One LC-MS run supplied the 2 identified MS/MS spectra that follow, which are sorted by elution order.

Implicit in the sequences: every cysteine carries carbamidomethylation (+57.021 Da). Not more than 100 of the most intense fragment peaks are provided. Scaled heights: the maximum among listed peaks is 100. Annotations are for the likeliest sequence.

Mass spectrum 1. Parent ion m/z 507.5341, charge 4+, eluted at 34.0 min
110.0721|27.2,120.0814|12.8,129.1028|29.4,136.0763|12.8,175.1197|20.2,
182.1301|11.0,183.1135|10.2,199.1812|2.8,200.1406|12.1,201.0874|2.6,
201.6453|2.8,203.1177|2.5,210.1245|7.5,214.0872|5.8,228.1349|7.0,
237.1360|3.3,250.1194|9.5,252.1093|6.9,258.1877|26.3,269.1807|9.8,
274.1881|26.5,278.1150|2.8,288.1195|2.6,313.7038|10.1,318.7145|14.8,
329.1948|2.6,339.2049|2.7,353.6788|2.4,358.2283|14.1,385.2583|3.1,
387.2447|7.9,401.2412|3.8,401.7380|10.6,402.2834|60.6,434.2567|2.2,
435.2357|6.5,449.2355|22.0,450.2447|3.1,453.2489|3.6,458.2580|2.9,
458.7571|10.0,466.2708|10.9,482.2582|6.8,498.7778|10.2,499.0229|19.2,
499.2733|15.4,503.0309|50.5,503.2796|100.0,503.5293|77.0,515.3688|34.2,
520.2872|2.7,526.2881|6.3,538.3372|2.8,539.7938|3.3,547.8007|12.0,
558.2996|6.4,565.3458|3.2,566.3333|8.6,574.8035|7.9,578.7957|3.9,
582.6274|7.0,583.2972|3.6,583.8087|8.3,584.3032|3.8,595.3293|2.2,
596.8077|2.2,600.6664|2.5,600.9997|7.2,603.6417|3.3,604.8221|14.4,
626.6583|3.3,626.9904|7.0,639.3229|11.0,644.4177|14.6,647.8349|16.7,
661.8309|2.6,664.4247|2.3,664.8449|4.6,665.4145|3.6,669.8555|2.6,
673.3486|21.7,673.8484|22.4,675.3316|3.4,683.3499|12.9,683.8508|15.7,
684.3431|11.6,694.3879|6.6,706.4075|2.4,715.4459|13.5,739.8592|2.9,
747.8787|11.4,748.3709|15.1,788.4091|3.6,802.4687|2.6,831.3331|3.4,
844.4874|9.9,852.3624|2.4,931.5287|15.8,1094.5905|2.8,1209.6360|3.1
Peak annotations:
175.1197: y1
274.1881: y2
402.2834: y3
201.6453: y3++
515.3688: y4
258.1877: y4++
644.4177: y5
715.4459: y6
358.2283: y6++
844.4874: y7
931.5287: y8
466.2708: y8++
1094.5905: y9
547.8007: y9++
604.8221: y10++
673.3486: y11++
449.2355: y11+++
482.2582: y12+++
600.6664: y15+++
228.1349: b2
385.2583: y3-NH3
313.7038: y5-H2O++
210.1245: b2-H2O
339.2049: b3-NH3
453.2489: b4-NH3
565.3458: b5-H2O
566.3333: b5-NH3
664.4247: b6-H2O
802.4687: b7-NH3
401.2412: b7-H2O++
401.7380: b7-NH3++
458.2580: b8-H2O++
458.7571: b8-NH3++
539.7938: b9-H2O++
583.8087: b10-NH3++
647.8349: b11-H2O++
683.3499: b12-H2O++
683.8508: b12-NH3++
747.8787: b13-H2O++
748.3709: b13-NH3++
200.1406: a2
503.0309: precursor-H2O++++
503.2796: precursor-NH3++++
201.0874: int(EA)
237.1360: int(VH)
250.1194: int(NY-CO)
252.1093: int(HN)
278.1150: int(NY)
288.1195: int(SEA)
110.0721: Imm-H
136.0763: Imm-Y
503.5293: precursor-NH3++++ isotope
673.8484: y11++ isotope
What it could be:
#1 QVKNIVHNYSEAEIKVR [99%]

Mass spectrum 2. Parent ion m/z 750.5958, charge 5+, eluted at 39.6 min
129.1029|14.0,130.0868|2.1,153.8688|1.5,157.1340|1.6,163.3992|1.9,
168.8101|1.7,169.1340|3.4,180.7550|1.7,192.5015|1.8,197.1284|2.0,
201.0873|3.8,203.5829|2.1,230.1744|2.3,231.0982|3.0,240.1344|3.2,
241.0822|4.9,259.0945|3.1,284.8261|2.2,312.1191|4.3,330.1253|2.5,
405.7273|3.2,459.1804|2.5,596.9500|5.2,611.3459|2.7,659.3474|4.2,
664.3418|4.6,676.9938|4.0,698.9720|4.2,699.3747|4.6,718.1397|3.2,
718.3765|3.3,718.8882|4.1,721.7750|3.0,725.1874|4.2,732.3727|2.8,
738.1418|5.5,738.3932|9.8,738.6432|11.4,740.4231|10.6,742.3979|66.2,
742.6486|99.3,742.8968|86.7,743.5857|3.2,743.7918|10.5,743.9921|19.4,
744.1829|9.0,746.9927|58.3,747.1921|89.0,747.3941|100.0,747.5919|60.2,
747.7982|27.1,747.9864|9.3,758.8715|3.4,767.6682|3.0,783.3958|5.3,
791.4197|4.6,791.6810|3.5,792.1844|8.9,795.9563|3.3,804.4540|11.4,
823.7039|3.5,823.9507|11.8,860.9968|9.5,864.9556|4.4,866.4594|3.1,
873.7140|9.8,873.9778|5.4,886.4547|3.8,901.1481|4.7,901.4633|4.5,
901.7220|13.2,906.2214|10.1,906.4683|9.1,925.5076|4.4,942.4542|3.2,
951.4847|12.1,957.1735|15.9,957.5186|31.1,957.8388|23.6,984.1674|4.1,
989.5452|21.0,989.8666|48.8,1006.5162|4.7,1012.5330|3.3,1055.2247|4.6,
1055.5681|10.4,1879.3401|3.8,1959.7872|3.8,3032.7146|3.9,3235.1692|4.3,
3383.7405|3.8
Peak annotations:
740.4231: y12++
804.4540: y13++
860.9968: y14++
901.1481: y22+++
957.1735: y24+++
259.0945: b2
330.1253: b3
459.1804: b4
783.3958: b7
676.9938: b18+++
129.1029: y1-H2O
130.0868: y1-NH3
241.0822: b2-H2O
312.1191: b3-H2O
942.4542: b17-NH3++
231.0982: a2
746.9927: precursor-H2O^5
747.1921: precursor-NH3^5
747.3941: precursor-NH3^5 isotope
747.5919: precursor-NH3^5 2nd isotope
747.7982: precursor-NH3^5 3rd isotope
What it could be:
#1 EEAEKPVPPASHRDEDLQLQLALRLSRQEHEK [90%]

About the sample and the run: Source organism: Homo sapiens. The proteins underwent trypsin digestion. Fragmentation mode: HCD.